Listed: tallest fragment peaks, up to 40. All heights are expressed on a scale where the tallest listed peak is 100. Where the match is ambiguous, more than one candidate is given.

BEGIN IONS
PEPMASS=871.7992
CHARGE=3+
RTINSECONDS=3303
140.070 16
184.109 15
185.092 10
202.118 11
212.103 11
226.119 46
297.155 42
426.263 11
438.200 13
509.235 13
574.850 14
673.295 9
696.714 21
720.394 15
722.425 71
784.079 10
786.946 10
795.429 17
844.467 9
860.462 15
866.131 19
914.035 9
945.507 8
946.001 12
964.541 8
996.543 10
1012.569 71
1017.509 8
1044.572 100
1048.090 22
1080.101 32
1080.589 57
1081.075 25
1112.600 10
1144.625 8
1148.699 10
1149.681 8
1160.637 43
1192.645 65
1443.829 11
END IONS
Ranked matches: {"QTPQAPTGLM[Oxidation]EPPTPVTPVVQRPR": "90%"}
Mods: oxidation on M10; Chemical formula: C114H189N33O35S; Matched intensity: 73%; Backbone bonds with an ion: 9 of 23; Source protein: Synapsin-3 (Syn3, O70441); Protein positions: 69-92; Taxon: Rattus norvegicus; Observed mass: 2612.376 Da; Residues the ladder does not order: Q1-T2, P3-Q4, P6-T7, G8-L9, P12-T14, P15-T17, P18-R24
Ion assignments:
mz,ion
202.118,a2
212.103,b2-H2O
226.119,internal PQ
297.155,internal PQA
426.263,y7++
438.200,b4-NH3
509.235,b5-NH3
574.850,y10++
722.425,y13++
786.946,y14++
795.429,y22+++
860.462,y15++
866.131,parent-NH3+++
945.507,y17++
946.001,y17++ M+1
1012.569,y19-CH4SO++
1044.572,y19++
1048.090,y20-CH4SO++
1080.101,y20++
1148.699,y10
1160.637,y22-CH4SO++
1192.645,y22++
1443.829,y13

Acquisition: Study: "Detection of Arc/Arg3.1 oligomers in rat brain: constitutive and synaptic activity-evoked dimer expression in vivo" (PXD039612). Sampled organism(s): Rattus norvegicus. Peptides were produced with trypsin as the protease. Tandem mass spectra were obtained on Orbitrap Exploris 480 by means of HCD fragmentation.